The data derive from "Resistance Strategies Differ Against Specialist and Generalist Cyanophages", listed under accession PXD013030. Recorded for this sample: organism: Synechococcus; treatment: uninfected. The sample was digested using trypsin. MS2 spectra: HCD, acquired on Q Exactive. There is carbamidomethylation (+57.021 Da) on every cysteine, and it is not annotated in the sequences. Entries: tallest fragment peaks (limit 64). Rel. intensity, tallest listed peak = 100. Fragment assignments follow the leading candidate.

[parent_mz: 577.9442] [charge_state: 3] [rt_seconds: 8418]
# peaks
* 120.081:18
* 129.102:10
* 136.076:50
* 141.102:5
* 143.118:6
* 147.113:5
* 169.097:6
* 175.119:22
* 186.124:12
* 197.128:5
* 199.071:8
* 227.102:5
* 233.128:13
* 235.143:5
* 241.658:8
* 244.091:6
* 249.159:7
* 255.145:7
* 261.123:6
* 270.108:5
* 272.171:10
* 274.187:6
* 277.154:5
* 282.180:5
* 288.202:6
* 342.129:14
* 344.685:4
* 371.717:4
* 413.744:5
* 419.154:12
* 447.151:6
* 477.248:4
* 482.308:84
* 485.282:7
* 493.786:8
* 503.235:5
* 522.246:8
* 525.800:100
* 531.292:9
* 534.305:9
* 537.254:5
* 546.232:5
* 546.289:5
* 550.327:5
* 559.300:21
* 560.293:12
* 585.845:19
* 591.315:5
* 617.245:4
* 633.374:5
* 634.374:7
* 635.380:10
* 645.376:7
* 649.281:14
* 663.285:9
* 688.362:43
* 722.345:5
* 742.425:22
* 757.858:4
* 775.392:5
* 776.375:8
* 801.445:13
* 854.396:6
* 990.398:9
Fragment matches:
m/z 482.308: y4
m/z 136.076: imm(Y)
m/z 742.425: y6
m/z 175.119: y1
m/z 649.281: b5
m/z 342.129: PED internal
m/z 272.171: y2
m/z 990.398: b8
m/z 776.375: y13-NH3^2
m/z 241.658: y4^2
m/z 645.376: y5
m/z 249.159: a2
m/z 255.145: y2-NH3
m/z 277.154: b2
m/z 371.717: y6^2
Suggested sequence: YLDQEPEDPYPLPR
ID confidence: 0.99
Modified residues: none
Mass error: -2.5 ppm
Intensity explained: 35%
Backbone bonds with an ion: 7 of 13
Order not shown by the fragments: Y1-L2, D3-E5, P6-D8, P11-L12